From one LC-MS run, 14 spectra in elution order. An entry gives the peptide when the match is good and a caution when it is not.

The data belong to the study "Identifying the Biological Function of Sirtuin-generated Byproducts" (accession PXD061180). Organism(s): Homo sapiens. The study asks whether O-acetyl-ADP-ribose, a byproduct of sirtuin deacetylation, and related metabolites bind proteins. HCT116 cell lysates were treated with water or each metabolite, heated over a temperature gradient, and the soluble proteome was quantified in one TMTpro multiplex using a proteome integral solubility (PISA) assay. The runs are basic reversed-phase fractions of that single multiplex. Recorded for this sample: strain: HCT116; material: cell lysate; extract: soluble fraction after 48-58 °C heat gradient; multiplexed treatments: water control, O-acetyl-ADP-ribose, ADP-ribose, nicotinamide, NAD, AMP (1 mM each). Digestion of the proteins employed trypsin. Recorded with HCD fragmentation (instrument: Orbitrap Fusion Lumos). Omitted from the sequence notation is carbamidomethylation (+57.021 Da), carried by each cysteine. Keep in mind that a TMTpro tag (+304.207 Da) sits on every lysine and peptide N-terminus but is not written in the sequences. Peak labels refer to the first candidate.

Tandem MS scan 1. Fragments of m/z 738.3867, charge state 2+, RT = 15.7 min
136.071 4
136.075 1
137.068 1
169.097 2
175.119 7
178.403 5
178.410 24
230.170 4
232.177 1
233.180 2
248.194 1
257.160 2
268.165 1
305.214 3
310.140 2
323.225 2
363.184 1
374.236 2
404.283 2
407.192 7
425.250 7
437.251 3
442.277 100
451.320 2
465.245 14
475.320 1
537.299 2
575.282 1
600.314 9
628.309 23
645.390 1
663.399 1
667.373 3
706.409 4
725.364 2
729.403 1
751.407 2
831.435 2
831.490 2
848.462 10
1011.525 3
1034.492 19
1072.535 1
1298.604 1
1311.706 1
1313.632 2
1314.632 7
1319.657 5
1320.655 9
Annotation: 175.119 y1 +R, 442.277 y4 +PAV, 751.407 y7 +PPD, 848.462 y8 +P, 1011.525 y9 +Y, 465.245 b1 +C, 628.309 b2 +Y, 725.364 b3 +P, 1034.492 b6 +PPD, 257.160 y2-NH3, 425.250 y4-NH3, 831.435 y8-NH3, 437.251 a1, 600.314 a2, 169.097 PA internal, 268.165 PAV internal, 310.140 PPD internal, 407.192 PPPD internal, 575.282 PPPDPA internal, 136.075 imm(Y), 305.214 intact tag
Assignment: CYPPPDPAVR
Estimated confidence: 99%
Other contenders: -
Modified residues: only the fixed ones; Formula: C60[13C]7H103N15[15N]2O18S; Precursor error: +1.7 ppm; Matched intensity: 70%; Backbone bonds with an ion: 5 of 9; Observed mass: 1474.759 Da

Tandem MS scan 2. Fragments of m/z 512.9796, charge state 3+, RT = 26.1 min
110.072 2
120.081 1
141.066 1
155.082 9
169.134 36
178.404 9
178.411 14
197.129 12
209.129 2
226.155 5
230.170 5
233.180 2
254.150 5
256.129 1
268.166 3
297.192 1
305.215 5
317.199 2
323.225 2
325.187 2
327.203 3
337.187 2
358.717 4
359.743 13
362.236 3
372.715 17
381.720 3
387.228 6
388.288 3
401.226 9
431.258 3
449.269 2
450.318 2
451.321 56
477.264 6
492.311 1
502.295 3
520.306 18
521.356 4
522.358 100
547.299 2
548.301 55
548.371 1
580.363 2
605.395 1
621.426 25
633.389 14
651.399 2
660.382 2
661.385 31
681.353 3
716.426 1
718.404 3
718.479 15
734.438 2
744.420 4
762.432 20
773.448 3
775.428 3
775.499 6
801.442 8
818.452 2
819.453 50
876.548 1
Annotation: 451.321 y1 +K, 522.358 y2 +A, 621.426 y3 +V, 718.479 y4 +P, 359.743 y4(2+), 775.499 y5 +G, 362.236 b1 +G, 449.269 b2 +S, 520.306 b3 +A, 633.389 b4 +I, 762.432 b5 +T[+27.9949], 819.453 b6 +G, 431.258 b2-H2O, 502.295 b3-H2O, 744.420 b5-H2O, 801.442 b6-H2O, 492.311 a3, 605.395 a4, 734.438 a5, 155.082 GP internal, 169.134 PV-CO internal, 197.129 PV internal, 254.150 GPV internal, 268.166 PVA internal, 325.187 GPVA internal, 305.215 intact tag
Assignment: GSAIT[+27.9949]GPVAK
Estimated confidence: 70%
Other contenders: GS[+27.9949]AITGPVAK [15%]
These differ only in where the modification sits.
Observed mass: 1535.917 Da

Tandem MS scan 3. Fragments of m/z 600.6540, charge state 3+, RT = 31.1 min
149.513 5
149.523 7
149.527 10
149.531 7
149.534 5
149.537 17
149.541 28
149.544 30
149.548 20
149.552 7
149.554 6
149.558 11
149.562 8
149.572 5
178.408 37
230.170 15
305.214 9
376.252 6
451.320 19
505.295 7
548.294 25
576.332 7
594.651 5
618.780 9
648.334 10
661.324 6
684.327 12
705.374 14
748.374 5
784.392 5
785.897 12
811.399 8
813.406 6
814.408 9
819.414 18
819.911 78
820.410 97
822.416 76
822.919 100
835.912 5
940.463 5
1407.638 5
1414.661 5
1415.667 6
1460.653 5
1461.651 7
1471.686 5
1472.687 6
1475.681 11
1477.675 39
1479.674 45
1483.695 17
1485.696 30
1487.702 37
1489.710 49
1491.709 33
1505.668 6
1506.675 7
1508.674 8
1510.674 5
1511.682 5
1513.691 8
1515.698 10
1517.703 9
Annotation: no assignments
Assignment: no peptide assigned
Observed mass: 1798.940 Da

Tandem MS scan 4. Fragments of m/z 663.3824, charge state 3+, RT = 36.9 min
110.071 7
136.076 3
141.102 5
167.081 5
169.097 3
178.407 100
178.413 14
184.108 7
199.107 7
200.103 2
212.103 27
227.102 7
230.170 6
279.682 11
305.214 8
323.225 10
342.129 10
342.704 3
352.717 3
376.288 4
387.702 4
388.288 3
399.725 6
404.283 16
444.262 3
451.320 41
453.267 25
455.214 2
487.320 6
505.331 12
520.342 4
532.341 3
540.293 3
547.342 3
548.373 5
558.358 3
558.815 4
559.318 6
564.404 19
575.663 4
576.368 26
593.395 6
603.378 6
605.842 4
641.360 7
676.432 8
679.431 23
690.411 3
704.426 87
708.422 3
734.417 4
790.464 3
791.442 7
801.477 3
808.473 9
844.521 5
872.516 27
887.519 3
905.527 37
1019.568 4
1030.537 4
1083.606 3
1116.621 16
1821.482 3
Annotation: 451.320 y1 +K, 564.404 y2 +L, 679.431 y3 +D, 808.473 y4 +E, 905.527 y5 +P, 453.267 y5(2+), 1019.568 y6 +N, 1116.621 y7 +P, 558.815 y7(2+), 404.283 b1 +V, 505.331 b2 +T, 576.368 b3 +A, 704.426 b4 +Q, 801.477 b5 +P, 872.516 b6 +A, 1083.606 b8 +PN, 790.464 y4-H2O, 791.442 y4-NH3, 887.519 y5-H2O, 444.262 y5-H2O(2+), 487.320 b2-H2O, 558.358 b3-H2O, 376.288 a1, 548.373 a3, 676.432 a4, 844.521 a6, 141.102 PA-CO internal, 169.097 PA internal, 184.108 PN-CO internal, 199.107 PE-CO internal, 200.103 AQ internal, 212.103 PN internal, 227.102 PE internal, 342.129 PED internal, 455.214 PEDL internal, 305.214 intact tag, 559.318 y7(2+) iso1
Assignment: VTAQPAPNPEDLK
Estimated confidence: 99%
Other contenders: -
Modified residues: only the fixed ones; Formula: C76[13C]14H148N18[15N]4O27; Precursor error: +0.9 ppm; Matched intensity: 68%; Backbone bonds with an ion: 12 of 12; Observed mass: 1987.125 Da

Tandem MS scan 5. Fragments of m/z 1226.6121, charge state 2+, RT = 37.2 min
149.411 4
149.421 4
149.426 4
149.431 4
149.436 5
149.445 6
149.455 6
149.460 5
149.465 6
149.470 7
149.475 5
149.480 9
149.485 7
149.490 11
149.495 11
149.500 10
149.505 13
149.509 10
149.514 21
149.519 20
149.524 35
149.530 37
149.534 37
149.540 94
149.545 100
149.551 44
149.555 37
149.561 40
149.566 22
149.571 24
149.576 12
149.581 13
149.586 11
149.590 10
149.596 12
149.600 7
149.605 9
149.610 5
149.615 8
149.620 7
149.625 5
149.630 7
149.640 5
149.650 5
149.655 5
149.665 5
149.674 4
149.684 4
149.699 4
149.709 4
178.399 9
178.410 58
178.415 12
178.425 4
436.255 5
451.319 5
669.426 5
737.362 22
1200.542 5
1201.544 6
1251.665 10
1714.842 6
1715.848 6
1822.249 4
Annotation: no assignments
Assignment: unknown
Observed mass: 2451.210 Da

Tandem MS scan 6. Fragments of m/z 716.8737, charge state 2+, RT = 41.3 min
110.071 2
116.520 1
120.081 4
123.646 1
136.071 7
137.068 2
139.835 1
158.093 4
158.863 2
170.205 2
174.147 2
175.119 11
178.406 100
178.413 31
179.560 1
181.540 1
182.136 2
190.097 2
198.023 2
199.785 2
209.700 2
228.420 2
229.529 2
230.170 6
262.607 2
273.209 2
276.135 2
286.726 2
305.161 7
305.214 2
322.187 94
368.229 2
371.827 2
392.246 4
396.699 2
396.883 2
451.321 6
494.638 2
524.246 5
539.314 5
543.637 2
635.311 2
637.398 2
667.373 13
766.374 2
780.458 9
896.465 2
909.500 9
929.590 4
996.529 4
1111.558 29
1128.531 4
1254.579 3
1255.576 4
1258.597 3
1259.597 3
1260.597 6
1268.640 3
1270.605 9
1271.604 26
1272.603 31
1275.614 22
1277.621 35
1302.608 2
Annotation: 175.119 y1 +R, 322.187 y2 +F, 524.246 y4 +SD, 766.374 y6 +LE, 392.246 b1 +S, 539.314 b2 +F, 667.373 b3 +Q, 780.458 b4 +L, 909.500 b5 +E, 996.529 b6 +S, 1111.558 b7 +D, 158.093 y1-NH3, 305.161 y2-NH3, 120.081 imm(F), 305.214 intact tag
Assignment: SFQLESDFR
Estimated confidence: 99%
Other contenders: -
Modified residues: only the fixed ones; Formula: C58[13C]7H98N14[15N]2O20; Precursor error: +0.7 ppm; Matched intensity: 36%; Backbone bonds with an ion: 8 of 8; Observed mass: 1431.733 Da

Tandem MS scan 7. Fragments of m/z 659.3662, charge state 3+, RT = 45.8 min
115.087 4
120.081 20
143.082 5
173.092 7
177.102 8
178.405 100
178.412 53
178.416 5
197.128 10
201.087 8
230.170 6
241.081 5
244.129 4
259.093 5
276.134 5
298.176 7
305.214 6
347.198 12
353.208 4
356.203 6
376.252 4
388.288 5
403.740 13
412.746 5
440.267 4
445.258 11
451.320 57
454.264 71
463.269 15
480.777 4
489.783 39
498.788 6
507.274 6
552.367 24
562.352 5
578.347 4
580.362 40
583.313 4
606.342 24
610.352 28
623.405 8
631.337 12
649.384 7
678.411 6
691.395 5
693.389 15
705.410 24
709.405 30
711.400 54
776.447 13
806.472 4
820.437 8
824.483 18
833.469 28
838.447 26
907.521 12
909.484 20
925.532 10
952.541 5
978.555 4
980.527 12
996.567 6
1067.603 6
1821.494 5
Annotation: 451.320 y1 +K, 580.362 y2 +E, 709.405 y3 +E, 838.447 y4 +E, 909.484 y5 +A, 980.527 y6 +A, 376.252 b1 +A, 610.352 b3 +SF, 711.400 b4 +T, 824.483 b5 +L, 925.532 b6 +T, 996.567 b7 +A, 1067.603 b8 +A, 562.352 y2-H2O, 691.395 y3-H2O, 820.437 y4-H2O, 693.389 b4-H2O, 806.472 b5-H2O, 907.521 b6-H2O, 978.555 b7-H2O, 244.129 TAA internal, 120.081 imm(F), 305.214 intact tag
Assignment: ASFTLTAAAEEEK
Estimated confidence: 99%
Other contenders: -
Modified residues: only the fixed ones; Formula: C75[13C]14H144N16[15N]4O29; Precursor error: +0.4 ppm; Matched intensity: 40%; Backbone bonds with an ion: 11 of 12; Observed mass: 1975.077 Da

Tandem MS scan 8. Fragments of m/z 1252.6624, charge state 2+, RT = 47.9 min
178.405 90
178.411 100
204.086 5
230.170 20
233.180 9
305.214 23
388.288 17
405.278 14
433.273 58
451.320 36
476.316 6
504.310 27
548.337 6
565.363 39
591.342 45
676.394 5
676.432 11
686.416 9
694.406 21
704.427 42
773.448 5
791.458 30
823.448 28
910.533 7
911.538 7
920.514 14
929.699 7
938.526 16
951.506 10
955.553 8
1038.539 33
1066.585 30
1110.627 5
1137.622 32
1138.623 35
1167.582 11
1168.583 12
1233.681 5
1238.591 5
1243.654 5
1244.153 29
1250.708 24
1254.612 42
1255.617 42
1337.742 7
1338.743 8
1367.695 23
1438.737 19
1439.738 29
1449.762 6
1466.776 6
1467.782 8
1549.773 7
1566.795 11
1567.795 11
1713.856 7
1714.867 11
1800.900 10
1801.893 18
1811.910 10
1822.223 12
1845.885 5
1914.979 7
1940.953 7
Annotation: 451.320 y1 +K, 565.363 y2 +N, 694.406 y3 +E, 823.448 y4 +E, 951.506 y5 +Q, 1038.539 y6 +S, 1167.582 y7 +E, 1254.612 y8 +S, 1367.695 y9 +L, 1438.737 y10 +A, 1566.795 y11 +Q, 1713.856 y12 +F, 1800.900 y13 +S, 433.273 b1 +Q, 504.310 b2 +A, 591.342 b3 +S, 704.427 b4 +L, 791.458 b5 +S, 938.526 b6 +F, 1066.585 b7 +Q, 1137.622 b8 +A, 1250.708 b9 +L, 1337.742 b10 +S, 1466.776 b11 +E, 548.337 y2-NH3, 676.394 y3-H2O, 1549.773 y11-NH3, 686.416 b4-H2O, 773.448 b5-H2O, 920.514 b6-H2O, 1233.681 b9-NH3, 1449.762 b11-NH3, 405.278 a1, 476.316 a2, 676.432 a4, 910.533 a6, 1243.654 prec-H2O(2+), 1244.153 prec-NH3(2+), 305.214 intact tag, 911.538 a6 iso1, 1138.623 b8 iso1, 1168.583 y7 iso1, 1255.617 y8 iso1, 1338.743 b10 iso1, 1439.738 y10 iso1, 1467.782 b11 iso1, 1567.795 y11 iso1, 1714.867 y12 iso1, 1801.893 y13 iso1
Assignment: QASLSFQALSESQEENK
Estimated confidence: 99%
Other contenders: -
Modified residues: only the fixed ones; Formula: C95[13C]14H176N24[15N]4O38; Precursor error: +2.0 ppm; Matched intensity: 75%; Backbone bonds with an ion: 16 of 16; Observed mass: 2503.310 Da

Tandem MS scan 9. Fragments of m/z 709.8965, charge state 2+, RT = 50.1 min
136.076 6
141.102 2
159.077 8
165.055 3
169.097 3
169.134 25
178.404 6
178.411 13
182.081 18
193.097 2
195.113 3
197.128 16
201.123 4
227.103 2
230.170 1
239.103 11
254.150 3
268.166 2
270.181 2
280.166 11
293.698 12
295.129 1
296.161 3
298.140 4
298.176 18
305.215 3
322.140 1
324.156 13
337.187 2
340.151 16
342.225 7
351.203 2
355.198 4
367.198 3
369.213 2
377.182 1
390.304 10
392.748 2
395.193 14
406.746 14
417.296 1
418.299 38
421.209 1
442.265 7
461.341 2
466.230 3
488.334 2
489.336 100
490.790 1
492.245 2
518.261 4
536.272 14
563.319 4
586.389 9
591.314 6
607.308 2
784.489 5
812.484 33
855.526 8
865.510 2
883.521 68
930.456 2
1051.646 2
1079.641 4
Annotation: 182.081 y1 +Y, 239.103 y2 +G, 340.151 y3 +T, 536.272 y5 +PV, 607.308 y6 +A, 930.456 y9 +PPE, 418.299 b1 +I, 489.336 b2 +A, 586.389 b3 +P, 812.484 b5 +PE, 883.521 b6 +A, 1079.641 b8 +PV, 322.140 y3-H2O, 421.209 y4-H2O, 518.261 y5-H2O, 865.510 b6-H2O, 390.304 a1, 461.341 a2, 784.489 a5, 855.526 a6, 1051.646 a8, 141.102 AP-CO internal, 159.077 TG internal, 169.097 AP internal, 169.134 PV-CO internal, 195.113 PP internal, 197.128 PV internal, 201.123 VT internal, 227.103 PE internal, 268.166 APV internal, 280.166 PVT-H2O internal, 298.140 PEA internal, 298.176 PVT internal, 324.156 PPE internal, 355.198 PVTG internal, 369.213 APVT internal, 395.193 APPE internal, 492.245 PPEAP internal, 591.314 PPEAPV internal, 136.076 imm(Y), 305.215 intact tag
Assignment: IAPPEAPVTGY
Estimated confidence: 99%
Other contenders: -
Modified residues: only the fixed ones; Formula: C60[13C]7H104N12[15N]2O19; Precursor error: +0.5 ppm; Matched intensity: 84%; Backbone bonds with an ion: 8 of 10; Observed mass: 1417.778 Da

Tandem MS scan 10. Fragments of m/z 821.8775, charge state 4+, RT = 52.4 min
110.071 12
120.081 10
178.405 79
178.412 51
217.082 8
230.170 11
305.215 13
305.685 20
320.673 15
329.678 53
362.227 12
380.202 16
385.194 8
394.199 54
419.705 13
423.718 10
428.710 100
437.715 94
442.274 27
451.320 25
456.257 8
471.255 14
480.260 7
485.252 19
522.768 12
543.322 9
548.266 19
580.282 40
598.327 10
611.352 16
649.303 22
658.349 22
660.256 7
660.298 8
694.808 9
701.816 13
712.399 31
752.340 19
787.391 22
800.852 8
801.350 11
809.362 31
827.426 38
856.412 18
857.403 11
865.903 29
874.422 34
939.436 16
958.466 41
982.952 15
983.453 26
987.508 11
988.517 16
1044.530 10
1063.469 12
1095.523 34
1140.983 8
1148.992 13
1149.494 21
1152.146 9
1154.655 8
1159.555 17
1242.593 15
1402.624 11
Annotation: 451.320 y1 +K, 611.352 y2 +C, 712.399 y3 +T, 827.426 y4 +D, 958.466 y5 +M, 1095.523 y6 +H, 548.266 y6(2+), 1242.593 y7 +F, 1402.624 y8 +C, 701.816 y8(2+), 752.340 y9(2+) +T, 809.362 y10(2+) +N, 865.903 y11(2+) +L, 939.436 y12(2+) +F, 982.952 y13(2+) +S, 1148.992 y16(2+) +GDC, 442.274 b1 +H, 543.322 b2 +T, 658.349 b3 +D, 329.678 b3(2+), 787.391 b4 +E, 394.199 b4(2+), 874.422 b5 +S, 437.715 b5(2+), 987.508 b6 +L, 1044.530 b7 +G, 522.768 b7(2+), 1159.555 b8 +D, 580.282 b8(2+), 660.298 b9(2+) +C, 800.852 y10-NH3(2+), 320.673 b3-H2O(2+), 385.194 b4-H2O(2+), 856.412 b5-H2O, 428.710 b5-H2O(2+), 485.252 b6-H2O(2+), 694.808 b10-H2O(2+), 217.082 TD internal, 110.071 imm(H), 120.081 imm(F), 305.215 intact tag, 801.350 y10-NH3(2+) iso1, 983.453 y13(2+) iso1, 988.517 b6 iso1, 1149.494 y16(2+) iso1
Assignment: HTDESLGDCSFLNTCFHMDTCK isolated at M+1
Estimated confidence: 99%
Other contenders: -
Modified residues: only the fixed ones; Formula: C125[13C]14H213N33[15N]4O46S4; Matched intensity: 77%; Backbone bonds with an ion: 21 of 21; Observed mass: 3283.481 Da (M+1 peak)

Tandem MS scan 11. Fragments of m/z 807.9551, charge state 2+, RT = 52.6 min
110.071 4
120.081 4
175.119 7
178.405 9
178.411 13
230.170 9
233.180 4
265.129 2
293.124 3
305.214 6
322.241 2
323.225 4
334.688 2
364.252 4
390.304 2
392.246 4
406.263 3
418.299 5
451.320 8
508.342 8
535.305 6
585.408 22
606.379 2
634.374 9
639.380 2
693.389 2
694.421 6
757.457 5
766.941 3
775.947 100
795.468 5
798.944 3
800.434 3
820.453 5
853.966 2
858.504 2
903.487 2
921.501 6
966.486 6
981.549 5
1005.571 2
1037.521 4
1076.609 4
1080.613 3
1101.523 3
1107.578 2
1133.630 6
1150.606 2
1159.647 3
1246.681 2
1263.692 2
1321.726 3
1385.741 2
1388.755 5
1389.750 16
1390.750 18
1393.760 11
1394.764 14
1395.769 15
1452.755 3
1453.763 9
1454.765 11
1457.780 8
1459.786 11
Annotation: 451.320 y1 +K, 508.342 y2 +G, 694.421 y3 +W, 795.468 y4 +T, 981.549 y5 +W, 1080.613 y6 +V, 406.263 b1 +T, 535.305 b2 +E, 634.374 b3 +V, 820.453 b4 +W, 921.501 b5 +T, 1107.578 b6 +W, 903.487 b5-H2O, 606.379 a3, 305.214 intact tag
Assignment: TEVWTWGK
Estimated confidence: 90%
Other contenders: -
Modified residues: only the fixed ones; Formula: C64[13C]14H117N13[15N]4O19; Precursor error: -6.6 ppm; Matched intensity: 17%; Backbone bonds with an ion: 7 of 7; Observed mass: 1613.896 Da

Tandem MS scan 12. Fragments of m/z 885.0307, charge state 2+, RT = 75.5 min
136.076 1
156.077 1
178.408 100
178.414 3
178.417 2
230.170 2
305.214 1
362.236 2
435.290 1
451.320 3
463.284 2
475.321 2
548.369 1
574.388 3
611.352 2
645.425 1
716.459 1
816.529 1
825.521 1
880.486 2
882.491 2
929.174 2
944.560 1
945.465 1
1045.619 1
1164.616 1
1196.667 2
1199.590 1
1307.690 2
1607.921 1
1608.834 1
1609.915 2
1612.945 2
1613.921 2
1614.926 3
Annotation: 451.320 y1 +K, 611.352 y2 +C, 362.236 b1 +G, 475.321 b2 +L, 574.388 b3 +V, 645.425 b4 +A, 716.459 b5 +A, 944.560 b7 +VE, 1045.619 b8 +T, 305.214 intact tag
Assignment: GLVAAVETLCK
Estimated confidence: 90%
Other contenders: -
Modified residues: only the fixed ones; Formula: C66[13C]14H139N15[15N]4O22S; Precursor error: +3.1 ppm; Matched intensity: 11%; Backbone bonds with an ion: 9 of 10; Observed mass: 1768.047 Da

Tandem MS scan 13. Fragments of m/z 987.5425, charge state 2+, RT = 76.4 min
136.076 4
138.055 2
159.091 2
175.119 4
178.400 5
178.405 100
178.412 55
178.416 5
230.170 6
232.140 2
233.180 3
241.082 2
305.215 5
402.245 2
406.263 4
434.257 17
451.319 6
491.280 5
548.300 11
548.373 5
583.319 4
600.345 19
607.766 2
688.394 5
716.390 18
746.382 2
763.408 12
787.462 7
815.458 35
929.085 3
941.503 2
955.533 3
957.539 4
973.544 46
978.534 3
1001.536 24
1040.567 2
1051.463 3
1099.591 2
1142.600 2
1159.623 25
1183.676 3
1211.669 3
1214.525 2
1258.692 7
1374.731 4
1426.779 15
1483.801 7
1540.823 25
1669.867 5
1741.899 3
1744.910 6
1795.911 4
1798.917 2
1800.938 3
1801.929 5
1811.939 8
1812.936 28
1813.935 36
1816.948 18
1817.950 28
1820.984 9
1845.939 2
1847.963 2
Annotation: 175.119 y1 +R, 232.140 y2 +G, 402.245 y4 +GL, 600.345 y6 +PT, 763.408 y7 +Y, 973.544 y9 +PI, 1159.623 y10 +W, 1258.692 y11 +V, 1426.779 y13 +PA, 1483.801 y14 +G, 1540.823 y15 +G, 434.257 b1 +E, 491.280 b2 +G, 548.300 b3 +G, 716.390 b5 +PA, 815.458 b6 +V, 1001.536 b7 +W, 1211.669 b9 +PI, 1374.731 b10 +Y, 583.319 y6-NH3, 746.382 y7-NH3, 955.533 y9-H2O, 1142.600 y10-NH3, 406.263 a1, 688.394 a5, 787.462 a6, 1183.676 a9, 978.534 prec-H2O(2+), 136.076 imm(Y), 159.091 imm(W), 305.215 intact tag
Assignment: EGGPAVWPIYPTGLGR
Estimated confidence: 99%
Other contenders: -
Modified residues: only the fixed ones; Formula: C86[13C]7H141N21[15N]2O24; Precursor error: +0.5 ppm; Matched intensity: 47%; Backbone bonds with an ion: 11 of 15; Observed mass: 1973.070 Da

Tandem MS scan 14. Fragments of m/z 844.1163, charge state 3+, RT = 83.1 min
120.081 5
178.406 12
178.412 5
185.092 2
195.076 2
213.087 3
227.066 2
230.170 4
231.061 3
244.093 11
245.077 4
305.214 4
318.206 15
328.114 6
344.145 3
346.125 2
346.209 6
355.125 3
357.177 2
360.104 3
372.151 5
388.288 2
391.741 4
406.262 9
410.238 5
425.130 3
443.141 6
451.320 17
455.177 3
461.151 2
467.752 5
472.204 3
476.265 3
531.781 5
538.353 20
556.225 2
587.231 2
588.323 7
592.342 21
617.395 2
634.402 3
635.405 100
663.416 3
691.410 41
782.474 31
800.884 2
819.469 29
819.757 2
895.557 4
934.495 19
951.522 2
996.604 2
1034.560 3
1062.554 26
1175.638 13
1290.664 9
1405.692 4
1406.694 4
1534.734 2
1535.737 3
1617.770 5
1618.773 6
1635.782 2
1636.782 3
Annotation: 451.320 y1 +K, 538.353 y2 +S, 635.405 y3 +P, 318.206 y3(2+), 782.474 y4 +F, 391.741 y4(2+), 895.557 y5 +L, 996.604 y6 +T, 406.262 b1 +T, 592.342 b2 +W, 691.410 b3 +V, 819.469 b4 +Q, 934.495 b5 +D, 1062.554 b6 +Q, 1175.638 b7 +L, 1290.664 b8 +D, 1405.692 b9 +D, 1534.734 b10 +E, 1635.782 b11 +T, 617.395 y3-H2O, 1617.770 b11-H2O, 663.416 a3, 1034.560 a6, 185.092 PS internal, 227.066 DE-H2O internal, 231.061 DD internal, 244.093 QD internal, 245.077 DE internal, 328.114 DET-H2O internal, 344.145 LDD internal, 346.125 DET internal, 357.177 DQL internal, 360.104 DDE internal, 372.151 QDQ internal, 461.151 DDET internal, 472.204 DQLD internal, 120.081 imm(F), 305.214 intact tag, 1406.694 b9 iso1, 1535.737 b10 iso1, 1618.773 b11-H2O iso1, 1636.782 b11 iso1
Assignment: TWVQDQLDDETLFPSK
Estimated confidence: 99%
Other contenders: -
Modified residues: only the fixed ones; Formula: C102[13C]14H178N22[15N]4O36; Precursor error: +0.9 ppm; Matched intensity: 84%; Backbone bonds with an ion: 15 of 15; Observed mass: 2529.327 Da